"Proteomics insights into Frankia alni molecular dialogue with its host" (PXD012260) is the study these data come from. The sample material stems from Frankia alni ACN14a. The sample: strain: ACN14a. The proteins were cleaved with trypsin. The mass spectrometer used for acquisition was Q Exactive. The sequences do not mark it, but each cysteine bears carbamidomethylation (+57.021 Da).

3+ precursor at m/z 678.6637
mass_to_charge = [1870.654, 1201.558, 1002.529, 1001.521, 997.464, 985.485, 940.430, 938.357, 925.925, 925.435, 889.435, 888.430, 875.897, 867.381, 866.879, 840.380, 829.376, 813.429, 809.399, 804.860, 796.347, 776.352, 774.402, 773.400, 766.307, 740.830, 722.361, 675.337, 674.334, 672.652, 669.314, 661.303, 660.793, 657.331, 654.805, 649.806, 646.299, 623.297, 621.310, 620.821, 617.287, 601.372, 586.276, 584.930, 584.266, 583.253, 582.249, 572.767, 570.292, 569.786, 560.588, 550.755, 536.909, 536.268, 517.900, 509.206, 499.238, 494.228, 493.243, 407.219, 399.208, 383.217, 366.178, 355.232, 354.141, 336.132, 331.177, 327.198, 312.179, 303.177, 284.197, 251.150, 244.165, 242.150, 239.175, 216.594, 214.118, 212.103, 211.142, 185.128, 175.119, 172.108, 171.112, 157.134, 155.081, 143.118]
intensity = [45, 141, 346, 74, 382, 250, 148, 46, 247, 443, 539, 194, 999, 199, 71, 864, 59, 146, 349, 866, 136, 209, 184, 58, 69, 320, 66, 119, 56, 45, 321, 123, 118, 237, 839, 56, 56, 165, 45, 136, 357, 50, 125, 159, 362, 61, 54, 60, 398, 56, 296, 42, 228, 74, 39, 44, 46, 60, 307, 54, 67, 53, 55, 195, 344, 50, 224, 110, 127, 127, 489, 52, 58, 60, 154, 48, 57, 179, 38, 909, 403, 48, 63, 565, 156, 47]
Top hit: ALVAAGAGDHADGDRPGAEAGR
P(correct): 99%
Formula: C82H132N30O31 | Calculated mass: 2032.9675 Da | Error: +0.9 ppm | Bonds covered: 14 of 21 | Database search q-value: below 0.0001 | Observed mass: 2032.969 Da | Order not fixed by the main ion series: A1-L2, G8-D9, G13-D14, P16-E19, A20-G21
Peak labels:
y1	175.119
y3	303.177
y7	657.331
y8	813.429
y8²⁺	407.219
y10	985.485
y10²⁺	493.243
y11²⁺	550.755
y12²⁺	586.276
y13²⁺	654.805
y15²⁺	740.830
y16²⁺	776.352
y17²⁺	804.860
y18²⁺	840.380
y19²⁺	875.897
y19³⁺	584.266
y20²⁺	925.435
y20³⁺	617.287
b2	185.128
b3	284.197
b4	355.232
y13-NH3²⁺	646.299
y17-NH3²⁺	796.347
y19-NH3²⁺	867.381
a2	157.134
parent-H2O³⁺	672.652
int VA-CO	143.118
int VA	171.112
int VAA	242.150
Probably mixed in: GPGFGMSVSHSHR [z=2] - b2 155.081, b3 212.103, y2 312.179, y3 399.208, y4 536.268, y5 623.297, y7 809.399, y9 997.464, y11 1201.558